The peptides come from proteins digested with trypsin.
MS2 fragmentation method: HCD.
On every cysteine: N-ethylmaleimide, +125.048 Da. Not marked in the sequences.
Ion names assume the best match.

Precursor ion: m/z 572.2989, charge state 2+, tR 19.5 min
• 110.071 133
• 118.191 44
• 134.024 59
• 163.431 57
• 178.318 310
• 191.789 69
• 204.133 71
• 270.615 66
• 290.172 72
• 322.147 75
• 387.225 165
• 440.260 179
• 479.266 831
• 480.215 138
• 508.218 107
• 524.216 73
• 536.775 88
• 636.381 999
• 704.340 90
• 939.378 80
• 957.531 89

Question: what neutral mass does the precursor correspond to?
First m/z − 1.00728, then × 2: 1142.583 Da.

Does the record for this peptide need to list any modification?
No, none.

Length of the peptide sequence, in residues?
It contains 11 residues.

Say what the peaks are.
y4 = 440.260, y6 = 636.381, y7^2 = 387.225, y9 = 957.531, y9^2 = 479.266, y10^2 = 536.775, b5 = 508.218, b7 = 704.340, imm. H = 110.071

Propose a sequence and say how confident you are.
{"ADPSHPVPPAR": "almost certain, 99%"}

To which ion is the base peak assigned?
It is y6 at m/z 636.381: the last 6 residues (PVPPAR), charge 1+.

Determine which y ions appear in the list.
y4, y6, y7, y9 and y10.

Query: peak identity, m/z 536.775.
The peak at m/z 536.775 belongs to y10^2, i.e. the last 10 residues (DPSHPVPPAR), charge 2+.

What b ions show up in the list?
b5 and b7.